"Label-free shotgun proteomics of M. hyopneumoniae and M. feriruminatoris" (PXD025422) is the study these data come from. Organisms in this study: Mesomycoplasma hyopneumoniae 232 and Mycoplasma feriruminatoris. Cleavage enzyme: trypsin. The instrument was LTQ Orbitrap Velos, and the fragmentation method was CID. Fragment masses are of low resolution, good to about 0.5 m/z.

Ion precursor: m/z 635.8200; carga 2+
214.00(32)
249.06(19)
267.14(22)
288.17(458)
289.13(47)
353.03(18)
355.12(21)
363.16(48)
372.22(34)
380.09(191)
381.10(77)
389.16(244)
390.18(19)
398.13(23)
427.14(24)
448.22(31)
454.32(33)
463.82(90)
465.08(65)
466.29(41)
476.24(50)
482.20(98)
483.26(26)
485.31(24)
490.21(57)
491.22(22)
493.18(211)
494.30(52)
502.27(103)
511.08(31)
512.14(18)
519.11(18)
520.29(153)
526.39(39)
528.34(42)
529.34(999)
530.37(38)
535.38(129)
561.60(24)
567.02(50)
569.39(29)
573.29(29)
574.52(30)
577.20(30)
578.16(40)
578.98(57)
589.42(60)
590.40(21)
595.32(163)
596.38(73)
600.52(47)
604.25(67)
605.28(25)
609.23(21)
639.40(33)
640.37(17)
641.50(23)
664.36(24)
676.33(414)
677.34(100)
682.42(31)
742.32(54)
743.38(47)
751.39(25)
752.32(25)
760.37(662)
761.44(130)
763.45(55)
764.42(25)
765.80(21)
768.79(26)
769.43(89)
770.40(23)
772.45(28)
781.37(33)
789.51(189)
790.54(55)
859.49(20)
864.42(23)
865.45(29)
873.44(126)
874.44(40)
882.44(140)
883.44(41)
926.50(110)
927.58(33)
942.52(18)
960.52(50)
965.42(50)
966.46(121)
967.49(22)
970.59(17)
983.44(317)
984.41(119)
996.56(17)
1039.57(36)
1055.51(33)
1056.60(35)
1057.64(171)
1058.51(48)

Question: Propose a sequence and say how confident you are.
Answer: NTEHISVSDIR, very strong

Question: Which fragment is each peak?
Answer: 288.17 (y2), 676.33 (y6), 983.44 (b9), 789.51 (y7), 595.32 (b5), 966.46 (b9-NH3), 984.41 (b9 iso1), 926.50 (y8), 677.34 (y6 iso1), 482.20 (b4), 463.82 (y8++), 596.38 (b5 iso1), 465.08 (b4-NH3), 589.42 (y5), 490.21 (y4), 790.54 (y7 iso1), 763.45 (b7-H2O), 965.42 (b9-H2O), 1055.51 (y9), 927.58 (y8 iso1), 781.37 (b7), 682.42 (b6), 577.20 (b5-H2O), 772.45 (y7-NH3), 483.26 (b4 iso1), 664.36 (b6-H2O), 491.22 (y4 iso1), 967.49 (b9-NH3 iso1), 590.40 (y5 iso1)

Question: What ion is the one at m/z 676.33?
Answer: Peak m/z 676.33 -> y6: the last 6 residues (SVSDIR), charge 1+.

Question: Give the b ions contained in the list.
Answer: b4, b5, b6, b7 and b9.

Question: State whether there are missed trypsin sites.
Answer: No missed sites.